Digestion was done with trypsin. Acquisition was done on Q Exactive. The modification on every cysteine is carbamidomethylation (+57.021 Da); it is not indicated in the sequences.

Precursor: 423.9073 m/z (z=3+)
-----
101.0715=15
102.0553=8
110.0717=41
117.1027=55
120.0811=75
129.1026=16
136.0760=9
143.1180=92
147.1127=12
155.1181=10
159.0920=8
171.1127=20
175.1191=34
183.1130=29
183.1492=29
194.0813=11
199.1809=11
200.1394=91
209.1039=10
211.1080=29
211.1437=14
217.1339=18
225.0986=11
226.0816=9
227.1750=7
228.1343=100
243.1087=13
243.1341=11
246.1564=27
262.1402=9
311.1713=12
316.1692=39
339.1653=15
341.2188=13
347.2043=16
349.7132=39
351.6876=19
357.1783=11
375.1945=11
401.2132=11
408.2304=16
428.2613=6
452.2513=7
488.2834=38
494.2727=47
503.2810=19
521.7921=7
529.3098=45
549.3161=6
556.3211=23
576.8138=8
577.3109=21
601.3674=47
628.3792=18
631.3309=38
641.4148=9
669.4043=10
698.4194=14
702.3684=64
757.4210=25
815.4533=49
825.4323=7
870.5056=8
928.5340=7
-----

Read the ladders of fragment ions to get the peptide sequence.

The precursor has m/z 423.9073 and charge 3+, which gives a neutral mass of 1268.700 Da.

y ions, from the C-terminus, starting at water plus a proton (19.018):
y1 175.1191: +156.1013 = R
y2 246.1564: +71.0373 = A
y3 347.2043: +101.0479 = T
y4 494.2727: +147.0684 = F
y5 631.3309: +137.0582 = H
y6 702.3684: +71.0375 = A
y7 815.4533: +113.0849 = L/I
y8 928.5340: +113.0807 = L/I
Delta (MH+ - last y): 341.17 = residues left unassigned

That gives <gap 341.17>LLAHFTAR; these steps do not settle the rest. Each L may be isoleucine.

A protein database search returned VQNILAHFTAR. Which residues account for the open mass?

The gap of 341.17 is VQN, calculated 341.170.
Its calculated mass is 1268.699 Da, and the precursor gives 1268.700.

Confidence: very strong
Fragment matches: {"y1": 175.1191, "y2": 246.1564, "y3": 347.2043, "y4": 494.2727, "y5": 631.3309, "y5++": 316.1692, "y6": 702.3684, "y6++": 351.6876, "y7": 815.4533, "y7++": 408.2304, "y8": 928.5340, "y9++": 521.7921, "b2": 228.1343, "y10-H2O++": 576.8138, "y10-NH3++": 577.3109, "b2-NH3": 211.1080, "a2": 200.1394, "int IL-CO": 199.1809, "int AH": 209.1039, "int IL": 227.1750, "int QN": 243.1087, "int NIL": 341.2188, "immonium Q": 101.0715, "immonium H": 110.0717, "immonium F": 120.0811}